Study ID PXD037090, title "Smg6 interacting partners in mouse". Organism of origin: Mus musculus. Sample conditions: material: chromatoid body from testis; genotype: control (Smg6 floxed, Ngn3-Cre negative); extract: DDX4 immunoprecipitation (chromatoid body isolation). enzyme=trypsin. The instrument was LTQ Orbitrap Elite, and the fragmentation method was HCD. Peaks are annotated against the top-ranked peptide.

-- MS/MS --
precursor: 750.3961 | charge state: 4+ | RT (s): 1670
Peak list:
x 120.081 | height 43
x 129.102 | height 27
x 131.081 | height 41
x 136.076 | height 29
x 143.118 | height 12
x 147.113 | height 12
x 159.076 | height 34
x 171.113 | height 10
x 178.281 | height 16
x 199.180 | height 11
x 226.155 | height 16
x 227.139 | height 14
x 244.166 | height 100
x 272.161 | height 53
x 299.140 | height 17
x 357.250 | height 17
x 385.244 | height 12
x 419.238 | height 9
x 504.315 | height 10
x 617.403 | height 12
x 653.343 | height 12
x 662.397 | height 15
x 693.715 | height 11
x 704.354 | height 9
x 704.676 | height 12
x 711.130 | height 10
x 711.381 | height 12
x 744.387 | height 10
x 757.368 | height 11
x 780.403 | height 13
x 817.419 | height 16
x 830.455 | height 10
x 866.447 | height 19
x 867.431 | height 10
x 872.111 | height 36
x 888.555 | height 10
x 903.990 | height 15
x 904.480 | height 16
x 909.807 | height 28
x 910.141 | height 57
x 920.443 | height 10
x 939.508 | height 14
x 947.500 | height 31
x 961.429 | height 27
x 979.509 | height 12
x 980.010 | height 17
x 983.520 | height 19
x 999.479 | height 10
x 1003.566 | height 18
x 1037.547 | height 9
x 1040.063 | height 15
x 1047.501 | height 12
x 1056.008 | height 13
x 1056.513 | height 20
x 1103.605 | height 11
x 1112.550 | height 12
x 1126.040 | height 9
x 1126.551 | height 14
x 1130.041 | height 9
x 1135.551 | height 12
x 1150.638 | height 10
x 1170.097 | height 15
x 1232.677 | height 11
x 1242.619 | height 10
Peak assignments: 244.166 -> y2; 910.141 -> y23³⁺ iso1; 272.161 -> b3; 120.081 -> imm F; 131.081 -> a2; 872.111 -> y22³⁺; 159.076 -> b2; 947.500 -> y24³⁺; 909.807 -> y23³⁺; 129.102 -> y1-H2O; 1056.513 -> b18²⁺ iso1; 866.447 -> y15²⁺; 357.250 -> y3; 226.155 -> y2-H2O; 1170.097 -> y20²⁺; 227.139 -> y2-NH3; 1126.551 -> b20-H2O²⁺ iso1; 780.403 -> y20³⁺; 1056.008 -> b18²⁺; 143.118 -> IG-CO internal; 385.244 -> b4; 147.113 -> y1; 617.403 -> y5; 1047.501 -> b18-NH3²⁺; 504.315 -> y4; 888.555 -> y8; 171.113 -> IG internal; 1126.040 -> b20-H2O²⁺
Best match: SALLFQHEDLIGRC(+57.02)HAFDGTILFLPK
Confidence: very high, 99%
Other possibilities: none found
Chemical formula: C138H212N36O37S; Theoretical neutral mass: 2997.5535 Da; Error: +0.6 ppm; Intensity explained: 59%; Backbone bonds with an ion: 11 of 25; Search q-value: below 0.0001; Precursor neutral mass: 2997.555 Da; Order taken from the database: S1-A2, F5-Q6, H7-I11, G12-D18, G19-I21